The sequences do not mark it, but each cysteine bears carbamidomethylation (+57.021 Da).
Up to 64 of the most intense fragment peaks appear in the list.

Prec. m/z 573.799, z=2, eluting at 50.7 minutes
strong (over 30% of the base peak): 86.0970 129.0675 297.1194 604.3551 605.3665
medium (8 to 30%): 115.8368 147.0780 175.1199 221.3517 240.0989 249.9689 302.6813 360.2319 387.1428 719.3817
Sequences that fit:
#1 EQGIDPFGKR (90%)
Theoretical neutral mass: 1145.5829 Da | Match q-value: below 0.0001 | Protein match: Lysine--tRNA ligase (lysS, Q04LI2) | Measured neutral mass: 1145.583 Da | Order not fixed by the main ion series: E1-I4, P6-F7, G8-K9
Peak labels:
y5 604.3551
b3-H2O 297.1194
imm L/I 86.0970
b2-H2O 240.0989
y6 719.3817
y1 175.1199
y5²⁺ 302.6813
y3 360.2319

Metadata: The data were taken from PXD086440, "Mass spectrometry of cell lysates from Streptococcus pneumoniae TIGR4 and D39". Organisms in this study: Streptococcus pneumoniae TIGR4 and Streptococcus pneumoniae D39. The sample: strain: D39; genotype: wild type; material: cell lysate; extract: size-exclusion fractions 4-5, >10 kDa, SDS-PAGE band. Digested with trypsin. These spectra were measured on Q Exactive HF.